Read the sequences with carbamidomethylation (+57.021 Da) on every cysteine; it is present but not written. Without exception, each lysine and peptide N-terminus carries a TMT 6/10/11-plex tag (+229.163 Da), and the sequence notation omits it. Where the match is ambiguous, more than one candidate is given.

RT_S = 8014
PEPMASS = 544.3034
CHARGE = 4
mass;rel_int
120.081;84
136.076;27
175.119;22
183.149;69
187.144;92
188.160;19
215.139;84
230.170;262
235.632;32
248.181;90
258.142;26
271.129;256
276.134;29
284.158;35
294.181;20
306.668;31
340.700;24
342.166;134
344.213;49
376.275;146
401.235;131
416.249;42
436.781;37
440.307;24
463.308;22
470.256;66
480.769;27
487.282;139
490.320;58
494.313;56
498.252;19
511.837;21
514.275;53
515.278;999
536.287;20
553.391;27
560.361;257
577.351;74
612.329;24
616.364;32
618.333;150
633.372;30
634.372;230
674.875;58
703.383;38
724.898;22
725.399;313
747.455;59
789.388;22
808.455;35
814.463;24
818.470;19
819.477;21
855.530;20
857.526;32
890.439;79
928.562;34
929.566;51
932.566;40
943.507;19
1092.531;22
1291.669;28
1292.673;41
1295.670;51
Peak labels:
376.28	y1
463.31	y2
560.36	y3
416.25	y5^2+
480.77	y6^2+
618.33	y8^2+
674.88	y9^2+
725.40	y10^2+
344.21	b1
401.24	b2
515.28	b3
612.33	b4
814.46	y5-NH3
943.51	y6-NH3
536.29	y7-NH3^2+
498.25	b3-NH3
808.46	b6-H2O
487.28	a3
187.14	int. IT-CO
215.14	int. IT
276.13	int. FQ
120.08	immonium F
230.17	cleaved tag
Rank 1: NGNPITIFQERDPSK (0.99)
PTMs: only the fixed ones
Formula: C90[13C]8H158N24[15N]2O29
Calculated mass: 2173.1897 Da
Precursor error: -2.4 ppm
Share of listed intensity explained: 59%
Organism: Homo sapiens
Observed mass: 2173.184 Da
Specificity: one end was not made by the enzyme

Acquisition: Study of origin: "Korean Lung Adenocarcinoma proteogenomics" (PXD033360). Material from Homo sapiens was analysed. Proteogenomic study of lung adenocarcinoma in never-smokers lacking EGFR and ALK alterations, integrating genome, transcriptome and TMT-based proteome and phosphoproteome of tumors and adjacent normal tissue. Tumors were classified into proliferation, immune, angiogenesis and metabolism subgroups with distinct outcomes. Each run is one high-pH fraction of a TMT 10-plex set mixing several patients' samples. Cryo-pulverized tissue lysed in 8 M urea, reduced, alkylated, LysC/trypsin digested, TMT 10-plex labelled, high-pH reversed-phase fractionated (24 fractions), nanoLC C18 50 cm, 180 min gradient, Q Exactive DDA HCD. Experimental condition: material: lung tissue; clinical group: never-smoker lung adenocarcinoma without EGFR or ALK alteration; extract: tryptic peptides, high-pH reversed-phase fraction, global proteome; fraction: 2. Proteolysis was carried out with trypsin. The measurements used Q Exactive as the mass spectrometer and HCD for fragmentation.